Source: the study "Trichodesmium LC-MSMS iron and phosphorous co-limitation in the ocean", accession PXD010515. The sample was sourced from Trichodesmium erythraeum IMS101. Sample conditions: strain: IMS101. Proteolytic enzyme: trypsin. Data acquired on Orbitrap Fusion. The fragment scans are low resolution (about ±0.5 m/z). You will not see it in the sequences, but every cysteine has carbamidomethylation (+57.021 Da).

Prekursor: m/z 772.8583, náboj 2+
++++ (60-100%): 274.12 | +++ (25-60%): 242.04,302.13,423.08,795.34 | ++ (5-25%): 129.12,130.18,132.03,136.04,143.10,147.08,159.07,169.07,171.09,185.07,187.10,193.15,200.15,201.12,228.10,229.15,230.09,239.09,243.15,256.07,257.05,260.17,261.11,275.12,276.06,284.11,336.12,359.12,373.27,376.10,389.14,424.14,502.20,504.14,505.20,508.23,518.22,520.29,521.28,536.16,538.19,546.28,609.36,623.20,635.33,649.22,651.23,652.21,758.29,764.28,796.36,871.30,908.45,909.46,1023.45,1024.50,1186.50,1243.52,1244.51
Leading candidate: DWGYDICDFILK
Confidence in the match: 0.99
Competing matches: none
Modified residues: only the fixed ones
Elemental formula: C72H101N15O21S
Calculated monoisotopic mass: 1543.7017 Da
Intensity explained: 50%
Backbone bonds with an ion: 10 of 11
Taxon: Trichodesmium erythraeum
Neutral mass: 1543.702 Da
Labelled peaks:
a2: 274.12
b2: 302.13
y6: 795.34
y8: 1023.45
b2-H2O: 284.11
y4: 520.29
b3: 359.12
y7: 908.45
y10: 1243.52
imm(Y): 136.04
y6 isotope: 796.36
y10 isotope: 1244.51
y2: 260.17
b4-H2O: 504.14
imm(W): 159.07
y8 isotope: 1024.50
y3: 373.27
y1: 147.08
y9: 1186.50
y5: 635.33
y4 isotope: 521.28
y7 isotope: 909.46
y1-H2O: 129.12
y4-H2O: 502.20